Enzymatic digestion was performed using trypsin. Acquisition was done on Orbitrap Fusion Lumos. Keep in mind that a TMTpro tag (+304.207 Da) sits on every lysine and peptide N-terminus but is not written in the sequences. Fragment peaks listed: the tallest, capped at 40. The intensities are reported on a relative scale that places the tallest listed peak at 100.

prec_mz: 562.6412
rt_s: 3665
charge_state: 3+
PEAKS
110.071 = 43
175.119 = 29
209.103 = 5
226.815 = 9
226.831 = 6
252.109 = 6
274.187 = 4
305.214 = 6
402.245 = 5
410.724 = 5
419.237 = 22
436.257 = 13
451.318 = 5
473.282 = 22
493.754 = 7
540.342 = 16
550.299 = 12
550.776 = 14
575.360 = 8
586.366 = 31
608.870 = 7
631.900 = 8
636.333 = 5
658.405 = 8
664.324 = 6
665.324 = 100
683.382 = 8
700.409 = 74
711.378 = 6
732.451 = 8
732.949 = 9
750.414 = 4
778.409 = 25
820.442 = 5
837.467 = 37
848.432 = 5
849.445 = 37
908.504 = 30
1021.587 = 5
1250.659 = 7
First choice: MNDIAHNLAQVR
Probability correct: 0.99
Elemental formula: C65[13C]7H121N21[15N]2O21S
Observed mass: 1684.902 Da
Ions assigned:
m/z 110.071: imm(H)
m/z 175.119: y1
m/z 209.103: int(AH)
m/z 252.109: int(HN)
m/z 274.187: y2
m/z 305.214: intact tag
m/z 402.245: y3
m/z 410.724: y7-NH3^2
m/z 419.237: y7^2
m/z 436.257: b1
m/z 473.282: y4
m/z 493.754: b6^2
m/z 550.299: b2
m/z 550.776: b7^2
m/z 586.366: y5
m/z 665.324: b3
m/z 683.382: y6-NH3
m/z 700.409: y6
m/z 750.414: a4
m/z 778.409: b4
m/z 820.442: y7-NH3
m/z 837.467: y7
m/z 849.445: b5
m/z 908.504: y8
m/z 1021.587: y9
m/z 1250.659: y11